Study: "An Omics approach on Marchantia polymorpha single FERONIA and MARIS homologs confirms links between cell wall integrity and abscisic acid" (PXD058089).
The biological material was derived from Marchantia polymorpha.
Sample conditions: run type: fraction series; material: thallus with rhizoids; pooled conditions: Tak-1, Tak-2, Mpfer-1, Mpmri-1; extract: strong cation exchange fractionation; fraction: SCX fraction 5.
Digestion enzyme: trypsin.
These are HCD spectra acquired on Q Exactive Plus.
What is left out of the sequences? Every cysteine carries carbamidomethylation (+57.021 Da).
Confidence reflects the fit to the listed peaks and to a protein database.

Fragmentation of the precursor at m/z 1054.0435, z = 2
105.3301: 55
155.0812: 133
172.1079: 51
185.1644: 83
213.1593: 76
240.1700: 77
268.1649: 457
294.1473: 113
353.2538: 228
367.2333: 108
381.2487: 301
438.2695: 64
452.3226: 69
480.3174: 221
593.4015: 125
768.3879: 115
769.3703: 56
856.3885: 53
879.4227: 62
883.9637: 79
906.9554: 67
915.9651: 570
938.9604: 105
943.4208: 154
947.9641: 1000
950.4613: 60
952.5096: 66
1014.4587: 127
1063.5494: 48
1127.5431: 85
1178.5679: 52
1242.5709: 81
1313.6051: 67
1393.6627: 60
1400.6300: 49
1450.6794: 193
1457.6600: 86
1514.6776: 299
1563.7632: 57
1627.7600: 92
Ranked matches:
  VLPGLIGGSADLASSNM(ox)TLM(ox)K - 0.99
Modifications: oxidation on M17 and oxidation on M20; Molecular formula: C89H155N23O31S2; Monoisotopic mass: 2106.0701 Da; Precursor error: +1.1 ppm; Explained intensity: 86%; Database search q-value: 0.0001; From protein: transketolase (AXG93_3340s1130, A0A176VV86); Position in protein: 583-603; Species: Marchantia polymorpha; Measured neutral mass: 2106.072 Da; Residues the ladder does not order: V1-L2, P3-G4, S15-L19, M20-K21
Peak assignments: 155.0812 [int(PG)] | 185.1644 [a2] | 213.1593 [b2] | 268.1649 [int(LPG)] | 294.1473 [y2] | 367.2333 [b4] | 381.2487 [int(LPGL)] | 438.2695 [int(PGLIG)] | 452.3226 [a5] | 480.3174 [b5] | 593.4015 [b6] | 856.3885 [y7] | 879.4227 [y8-CH4SO] | 915.9651 [y19-CH4SO^2] | 938.9604 [y19-H2O^2] | 943.4208 [y8] | 947.9641 [y19^2] | 950.4613 [y9-CH4SO] | 1014.4587 [y9] | 1063.5494 [y10-CH4SO] | 1127.5431 [y10] | 1178.5679 [y11-CH4SO] | 1242.5709 [y11] | 1313.6051 [y12] | 1393.6627 [y14-CH4SO] | 1400.6300 [y13] | 1450.6794 [y15-CH4SO] | 1457.6600 [y14] | 1514.6776 [y15] | 1563.7632 [y16-CH4SO] | 1627.7600 [y16]